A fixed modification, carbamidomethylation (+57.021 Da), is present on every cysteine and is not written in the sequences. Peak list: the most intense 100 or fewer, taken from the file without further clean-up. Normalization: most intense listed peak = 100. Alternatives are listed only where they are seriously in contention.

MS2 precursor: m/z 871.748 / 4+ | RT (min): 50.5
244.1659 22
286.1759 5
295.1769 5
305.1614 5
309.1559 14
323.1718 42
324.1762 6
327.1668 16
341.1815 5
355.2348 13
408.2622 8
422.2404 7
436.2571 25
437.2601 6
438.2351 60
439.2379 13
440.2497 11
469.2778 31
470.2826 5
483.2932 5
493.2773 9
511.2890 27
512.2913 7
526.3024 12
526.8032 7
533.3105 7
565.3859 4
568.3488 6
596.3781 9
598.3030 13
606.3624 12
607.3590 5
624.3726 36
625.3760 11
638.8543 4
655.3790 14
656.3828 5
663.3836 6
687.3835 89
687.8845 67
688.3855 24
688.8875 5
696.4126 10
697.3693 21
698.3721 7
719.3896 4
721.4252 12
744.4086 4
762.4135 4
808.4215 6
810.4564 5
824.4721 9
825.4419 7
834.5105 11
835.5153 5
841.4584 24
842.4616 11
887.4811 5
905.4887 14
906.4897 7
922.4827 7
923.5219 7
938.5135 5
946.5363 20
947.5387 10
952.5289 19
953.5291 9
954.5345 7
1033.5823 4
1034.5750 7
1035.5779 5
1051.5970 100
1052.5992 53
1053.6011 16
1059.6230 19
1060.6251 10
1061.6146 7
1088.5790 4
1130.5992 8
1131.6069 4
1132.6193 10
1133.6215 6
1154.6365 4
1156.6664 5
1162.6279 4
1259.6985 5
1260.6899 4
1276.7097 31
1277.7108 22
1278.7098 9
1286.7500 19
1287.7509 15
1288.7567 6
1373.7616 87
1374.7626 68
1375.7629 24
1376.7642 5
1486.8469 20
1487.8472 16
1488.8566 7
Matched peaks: y2 (244.1659) | y4 (469.2778) | y5 (568.3488) | y6 (655.3790) | y7 (841.4584) | y9²⁺ (526.3024) | y11²⁺ (638.8543) | y12²⁺ (687.3835) | b3 (355.2348) | b6 (696.4126) | b7 (824.4721) | b8 (952.5289) | b9 (1051.5970) | b11 (1276.7097) | b12 (1373.7616) | b13 (1486.8469) | y10-NH3 (1162.6279) | b9-H2O (1033.5823) | b9-NH3 (1034.5750) | internal TLA (286.1759) | internal PQT-H2O (309.1559) | internal PQP (323.1718) | internal PQT (327.1668) | internal VPQP (422.2404) | internal PQPI (436.2571) | internal IPQT (440.2497) | internal PQTLA (511.2890) | internal PQPIP (533.3105) | internal PLMQQ (598.3030) | internal PQTLAL (624.3726) | internal PLMQQV (697.3693) | internal PPQPLW (719.3896) | internal PQP 13C (324.1762) | internal PQPI 13C (437.2601) | y4 13C (470.2826) | internal PQTLA 13C (512.2913) | y9²⁺ 13C (526.8032) | internal PQTLAL 13C (625.3760) | y6 13C (656.3828) | y12²⁺ 13C (687.8845) | y12²⁺ 13C2 (688.3855) | y12²⁺ 13C3 (688.8875) | internal PLMQQV 13C (698.3721) | y7 13C (842.4616) | b8 13C (953.5291) | b8 13C2 (954.5345) | b9-NH3 13C (1035.5779) | b9 13C (1052.5992) | b9 13C2 (1053.6011) | b11 13C (1277.7108) | b11 13C2 (1278.7098) | b12 13C (1374.7626) | b12 13C2 (1375.7629) | b12 13C3 (1376.7642) | b13 13C (1487.8472) | b13 13C2 (1488.8566)
Top candidate: LLQPLMQQVPQPIPQTLALPPQPLWSVPQPK isolated at M+1
How sure: very likely, 90%
Competing matches: none close
Modified residues: none
Calculated mass: 3481.9523 Da
Explained intensity: 74%
Taxon: Homo sapiens
Observed mass: 3482.963 Da (M+1 peak)
Stretches of unproven order: L1-Q3, P4-M6, P10-Q11, P14-L19, P21-Q22, P23-L24, P28-Q29, P30-K31

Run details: This one is from Homo sapiens. Recorded for this sample: material: breast milk. For these spectra the fragmentation method was HCD.